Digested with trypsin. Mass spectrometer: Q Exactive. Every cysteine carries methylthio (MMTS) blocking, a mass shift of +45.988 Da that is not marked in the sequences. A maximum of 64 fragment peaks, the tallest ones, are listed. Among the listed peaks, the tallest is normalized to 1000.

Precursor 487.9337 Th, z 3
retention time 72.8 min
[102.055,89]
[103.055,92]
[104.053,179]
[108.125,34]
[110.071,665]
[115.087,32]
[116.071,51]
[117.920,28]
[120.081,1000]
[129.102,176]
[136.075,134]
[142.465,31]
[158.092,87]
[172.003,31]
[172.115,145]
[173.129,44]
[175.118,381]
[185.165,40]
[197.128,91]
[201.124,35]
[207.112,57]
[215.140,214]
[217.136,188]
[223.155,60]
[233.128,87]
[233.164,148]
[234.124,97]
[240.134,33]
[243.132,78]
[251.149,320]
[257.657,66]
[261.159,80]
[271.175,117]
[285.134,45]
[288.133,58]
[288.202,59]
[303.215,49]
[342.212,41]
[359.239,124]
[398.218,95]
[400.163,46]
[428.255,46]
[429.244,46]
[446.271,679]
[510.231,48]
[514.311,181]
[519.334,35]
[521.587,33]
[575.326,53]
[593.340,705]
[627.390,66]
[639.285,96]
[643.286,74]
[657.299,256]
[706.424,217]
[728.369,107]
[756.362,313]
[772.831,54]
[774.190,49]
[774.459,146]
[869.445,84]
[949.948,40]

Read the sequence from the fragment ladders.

Precursor m/z 487.9337, charge 3+, neutral mass 1460.779 Da.

The y ions, taken from the C-terminus, build up from water plus a proton (19.018):
y1 175.118: +156.100 = R
y2 288.202: +113.084 = L/I
y3 359.239: +71.037 = A
y4 446.271: +87.032 = S
y5 593.340: +147.069 = F
y6 706.424: +113.084 = L/I
Last y -> MH+ (whole peptide): 755.36 = an unread stretch

b series | from N-terminus | start H+ (1.007):
b2 251.149: +250.142 = a mass that would fit H + L/I
b3 398.218: +147.069 = F
b(n) 657.299: +259.081 = a mass that would fit M + Q
b(n) 756.362: +99.063 = V
b(n) 869.445: +113.083 = L/I

The steps fix [gap 250.142]F[gap 259.081]VLFSALR, where a mass stands for residues that they leave open. Each L may be isoleucine.

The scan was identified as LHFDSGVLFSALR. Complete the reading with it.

250.142 Da is LH, whose residues add up to 250.143.
259.081 Da is DSG, whose residues add up to 259.080.
Peptide mass: 1460.778 Da (calculated).

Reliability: high
Peak identities:
imm H: 110.071
imm F: 120.081
y_1-NH3: 158.092
y_1: 175.118
a_2: 223.155
internal LF-CO: 233.164
b_2: 251.149
internal LF: 261.159
y_2-NH3: 271.175
internal HF: 285.134
y_2: 288.202
y_3-NH3: 342.212
y_3: 359.239
b_3: 398.218
internal HFD: 400.163
y_4-NH3: 429.244
y_4: 446.271
y_5-H2O: 575.326
y_5: 593.340
b_6-H2O: 639.285
b_6: 657.299
y_6: 706.424
a_7: 728.369
b_7: 756.362
b_8: 869.445